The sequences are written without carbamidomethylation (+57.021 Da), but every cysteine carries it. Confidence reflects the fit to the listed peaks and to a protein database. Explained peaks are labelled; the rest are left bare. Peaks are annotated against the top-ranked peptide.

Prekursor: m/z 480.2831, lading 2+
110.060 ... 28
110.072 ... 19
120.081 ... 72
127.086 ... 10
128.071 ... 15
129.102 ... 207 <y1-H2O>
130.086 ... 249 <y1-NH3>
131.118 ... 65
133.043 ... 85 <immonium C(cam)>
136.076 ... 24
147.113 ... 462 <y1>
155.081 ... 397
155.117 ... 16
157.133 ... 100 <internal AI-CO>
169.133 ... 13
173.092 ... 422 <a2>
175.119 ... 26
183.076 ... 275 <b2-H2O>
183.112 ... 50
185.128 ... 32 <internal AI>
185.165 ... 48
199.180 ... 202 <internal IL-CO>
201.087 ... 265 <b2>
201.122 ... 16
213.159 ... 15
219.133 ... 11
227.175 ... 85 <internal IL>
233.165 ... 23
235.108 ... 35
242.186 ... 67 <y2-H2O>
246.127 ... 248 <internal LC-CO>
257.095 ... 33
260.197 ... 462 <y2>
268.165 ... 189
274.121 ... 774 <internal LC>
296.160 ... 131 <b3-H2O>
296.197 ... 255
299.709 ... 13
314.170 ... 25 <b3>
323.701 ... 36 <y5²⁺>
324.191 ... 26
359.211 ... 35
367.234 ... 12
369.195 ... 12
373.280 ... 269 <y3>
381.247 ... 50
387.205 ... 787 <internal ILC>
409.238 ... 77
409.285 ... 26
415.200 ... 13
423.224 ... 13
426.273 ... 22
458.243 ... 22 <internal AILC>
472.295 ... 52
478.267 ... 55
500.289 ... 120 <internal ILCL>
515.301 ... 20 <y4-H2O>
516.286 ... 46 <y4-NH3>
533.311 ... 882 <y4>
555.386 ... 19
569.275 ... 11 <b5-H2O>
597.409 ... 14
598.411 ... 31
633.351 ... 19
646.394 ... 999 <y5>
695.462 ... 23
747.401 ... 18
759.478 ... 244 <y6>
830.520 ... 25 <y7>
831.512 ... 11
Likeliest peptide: EAILCLLK
Confidence in the match: 99%
Modified residues: only the fixed ones
Chemical formula: C43H78N10O12S
Theoretical neutral mass: 958.5521 Da
Intensity explained: 80%
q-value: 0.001
Observed mass: 958.552 Da
Residues whose order the peaks leave open: none

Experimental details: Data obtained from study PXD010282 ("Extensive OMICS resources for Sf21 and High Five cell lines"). The study's record names Spodoptera frugiperda and Trichoplusia ni. Experimental condition: strain: Sf21; material: cells; extract: tryptic peptides, high pH reversed-phase prefractionated; method: MaxQuant Andromeda peak list, HCD FTMS. The protein sample was treated with trypsin for digestion. Fragments with a clear isotope pattern were recalculated as singly charged ions.